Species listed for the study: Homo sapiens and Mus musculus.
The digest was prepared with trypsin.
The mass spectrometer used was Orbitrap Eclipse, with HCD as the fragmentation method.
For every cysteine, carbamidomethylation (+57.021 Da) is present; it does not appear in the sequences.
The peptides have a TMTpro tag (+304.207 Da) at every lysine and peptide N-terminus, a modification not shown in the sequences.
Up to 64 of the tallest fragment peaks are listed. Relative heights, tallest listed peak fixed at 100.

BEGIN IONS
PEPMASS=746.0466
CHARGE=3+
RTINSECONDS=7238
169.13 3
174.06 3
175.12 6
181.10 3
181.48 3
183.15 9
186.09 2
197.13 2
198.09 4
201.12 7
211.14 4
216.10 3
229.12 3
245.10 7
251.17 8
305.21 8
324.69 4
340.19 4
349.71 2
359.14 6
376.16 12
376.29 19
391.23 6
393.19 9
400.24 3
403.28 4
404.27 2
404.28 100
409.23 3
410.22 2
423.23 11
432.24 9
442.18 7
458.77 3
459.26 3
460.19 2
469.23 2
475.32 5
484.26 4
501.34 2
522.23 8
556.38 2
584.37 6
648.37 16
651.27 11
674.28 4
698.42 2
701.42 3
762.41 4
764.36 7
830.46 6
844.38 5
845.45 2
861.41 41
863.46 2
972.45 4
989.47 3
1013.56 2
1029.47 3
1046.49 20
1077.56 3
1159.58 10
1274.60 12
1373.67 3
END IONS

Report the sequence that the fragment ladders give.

The precursor ion at m/z 746.0466 carries charge 3+, so its neutral mass is 2235.118 Da.

The y ladder begins at 19.018 (water plus a proton) and is read from the C-terminus:
y1 175.12: +156.10 = R
y 393.19: +218.07 = a gap (could be A + M(+15.99), or M + S, in either order)
y 522.23: +129.04 = E
y 651.27: +129.04 = E
y 764.36: +113.09 = L/I
y 861.41: +97.05 = P
y 989.47: +128.06 = Q
y 1046.49: +57.02 = G
y 1159.58: +113.09 = L/I
y 1274.60: +115.02 = D
y 1373.67: +99.07 = V
Final y -> MH+: 862.46 = a gap (residues unknown)

The b ions, taken from the N-terminus, build up from a proton (1.007):
b1 404.28: +403.27 = V with the terminal +304.21
b2 501.34: +97.06 = P
b3 648.37: +147.03 = M(+15.99)
b4 762.41: +114.04 = N
b5 863.46: +101.05 = T
b7 1077.56: +214.10 = a gap (could be D + V, in either order)

So far the sequence reads VPM(+15.99)NTVDLGQPLEE[gap 218.07]R, with masses in place of the unread parts. Mass does not tell L from I, so L stands for either.

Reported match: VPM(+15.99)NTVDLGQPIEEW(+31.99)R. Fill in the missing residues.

218.07 Da is W(+31.99), whose residues add up to 218.069.
The peptide's calculated mass is 2235.117 Da.

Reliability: high
Marked peaks:
404.28,b1
861.41,y6
1046.49,y8
376.29,a1
648.37,b3
376.16,y2-NH3
1274.60,y10
651.27,y4
1159.58,y9
183.15,int PI-CO
393.19,y2
305.21,intact tag
522.23,y3
245.10,int PM(+15.99)
764.36,y5
201.12,int TV
175.12,y1
359.14,int PM(+15.99)N
584.37,b3-CH4SO
844.38,y6-NH3
674.28,int PM(+15.99)NTVD
198.09,int NT-H2O
762.41,b4
972.45,y7-NH3
340.19,int PIE
211.14,int PI
1373.67,y11
216.10,int NT
229.12,int DL
989.47,y7
1077.56,b7
1029.47,y8-NH3
460.19,int PM(+15.99)NT
845.45,b5-H2O
469.23,int PIEE
863.46,b5
1013.56,b7-CH4SO
698.42,b4-CH4SO
186.09,int GQ
501.34,b2